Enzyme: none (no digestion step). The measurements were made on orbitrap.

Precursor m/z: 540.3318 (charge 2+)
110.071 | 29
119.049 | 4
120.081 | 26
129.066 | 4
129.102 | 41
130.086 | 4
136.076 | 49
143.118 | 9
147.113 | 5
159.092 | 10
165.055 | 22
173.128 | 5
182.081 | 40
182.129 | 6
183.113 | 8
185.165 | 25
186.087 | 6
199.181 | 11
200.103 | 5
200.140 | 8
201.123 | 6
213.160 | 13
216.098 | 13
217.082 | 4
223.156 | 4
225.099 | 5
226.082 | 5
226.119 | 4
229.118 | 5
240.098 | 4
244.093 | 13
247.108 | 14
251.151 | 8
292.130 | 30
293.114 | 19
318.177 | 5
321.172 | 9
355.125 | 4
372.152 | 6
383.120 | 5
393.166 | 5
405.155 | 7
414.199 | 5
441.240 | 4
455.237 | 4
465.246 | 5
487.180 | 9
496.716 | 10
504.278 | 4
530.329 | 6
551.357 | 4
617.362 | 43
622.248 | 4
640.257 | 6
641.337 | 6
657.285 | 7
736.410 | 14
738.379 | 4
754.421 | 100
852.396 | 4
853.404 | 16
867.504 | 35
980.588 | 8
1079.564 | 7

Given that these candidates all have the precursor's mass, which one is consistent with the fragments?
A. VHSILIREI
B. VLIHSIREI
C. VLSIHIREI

It is B, VLIHSIREI. Matches (b and y ions) = 2 for A, 6 for B and 4 for C.

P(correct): 0.99
Marked peaks:
530.33 → y4
617.36 → y5
754.42 → y6
867.50 → y7
980.59 → y8
213.16 → b2
736.41 → y6-H2O
185.17 → a2
110.07 → Imm-H